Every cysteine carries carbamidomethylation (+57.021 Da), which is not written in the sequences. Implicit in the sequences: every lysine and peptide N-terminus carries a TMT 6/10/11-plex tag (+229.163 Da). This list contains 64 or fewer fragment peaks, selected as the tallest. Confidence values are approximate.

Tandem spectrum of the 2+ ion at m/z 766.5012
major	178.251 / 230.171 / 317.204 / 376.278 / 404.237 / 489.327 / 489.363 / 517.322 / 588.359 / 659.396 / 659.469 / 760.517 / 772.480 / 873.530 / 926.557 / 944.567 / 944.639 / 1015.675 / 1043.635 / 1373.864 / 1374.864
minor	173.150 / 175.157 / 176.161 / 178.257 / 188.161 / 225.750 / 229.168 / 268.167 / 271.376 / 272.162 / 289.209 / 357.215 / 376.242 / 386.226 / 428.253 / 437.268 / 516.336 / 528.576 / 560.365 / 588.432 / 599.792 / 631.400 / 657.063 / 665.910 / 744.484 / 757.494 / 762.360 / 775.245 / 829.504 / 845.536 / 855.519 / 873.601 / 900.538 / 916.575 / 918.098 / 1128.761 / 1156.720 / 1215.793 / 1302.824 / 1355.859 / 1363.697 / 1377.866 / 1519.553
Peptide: SSIAALTAVLK
Chance of being right: 0.99
Modifications: only the fixed ones | Formula: C64[13C]8H128N14[15N]2O19 | Mass error: +8.3 ppm | Bond coverage: 10 of 10 | From protein: L-seryl-tRNA(Sec) selenium transferase (selA, B8FUK2) | Residues: 340-350
Ion assignments: y1 = 376.278 | y2 = 489.363 | y3 = 588.432 | y4 = 659.469 | y5 = 760.517 | y6 = 873.601 | y7 = 944.639 | y8 = 1015.675 | y9 = 1128.761 | y10 = 1215.793 | b1 = 317.204 | b2 = 404.237 | b3 = 517.322 | b4 = 588.359 | b5 = 659.396 | b6 = 772.480 | b7 = 873.530 | b8 = 944.567 | b9 = 1043.635 | b10 = 1156.720 | b2-H2O = 386.226 | b7-H2O = 855.519 | b8-H2O = 926.557 | a1 = 289.209 | a2 = 376.242 | a3 = 489.327 | a4 = 560.365 | a5 = 631.400 | a6 = 744.484 | a7 = 845.536 | a8 = 916.575 | precursor-H2O²⁺ = 757.494 | int(SIA) = 272.162 | int(AALT) = 357.215 | intact tag = 230.171

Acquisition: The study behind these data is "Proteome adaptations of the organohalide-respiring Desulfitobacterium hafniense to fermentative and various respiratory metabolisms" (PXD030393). Sample species: Desulfitobacterium hafniense DCB-2. Cell pellets sonicated, SDS-solubilised, FASP digestion with Lys-C/trypsin, TMT10plex labelling, pooled, OFF-Gel fractionation into 12 fractions; nano RP C18 LC on Orbitrap Fusion Lumos, top-speed DDA with HCD. The sample: strain: DCB-2; material: cells; extract: OFF-Gel peptide fraction; fraction: 12. Proteolytic enzyme: trypsin. MS2 spectra: HCD, acquired on Orbitrap Fusion Lumos.